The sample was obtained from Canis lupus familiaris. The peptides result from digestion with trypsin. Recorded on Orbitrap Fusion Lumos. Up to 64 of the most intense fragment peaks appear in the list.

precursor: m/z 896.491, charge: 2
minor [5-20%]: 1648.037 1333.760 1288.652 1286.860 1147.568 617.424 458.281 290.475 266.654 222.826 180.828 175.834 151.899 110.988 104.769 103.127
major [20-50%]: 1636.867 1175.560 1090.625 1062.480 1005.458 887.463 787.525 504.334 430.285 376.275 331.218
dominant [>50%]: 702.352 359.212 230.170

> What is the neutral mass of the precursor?
(m/z − 1.00728) × 2 = 1790.967 Da.

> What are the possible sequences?
[TMT6plex]-EVEDTSDGIIQK[TMT6plex] - very strong, 99%

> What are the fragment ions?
{"230.170": "intact tag", "331.218": "a1", "359.212": "b1", "376.275": "y1", "430.285": "a2", "458.281": "b2", "504.334": "y2", "617.424": "y3", "702.352": "b4", "787.525": "y5", "1005.458": "b7", "1062.480": "b8", "1090.625": "y8", "1147.568": "a9", "1175.560": "b9", "1288.652": "b10"}

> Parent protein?
Dual specificity protein phosphatase 12 (A0A8C0RQE6), residues 753 to 764; the same sequence is also encoded elsewhere (other genes: 3).

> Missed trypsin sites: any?
None.

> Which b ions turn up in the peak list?
b1, b2, b4, b7, b8, b9 and b10.

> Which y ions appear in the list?
y1, y2, y3, y5 and y8.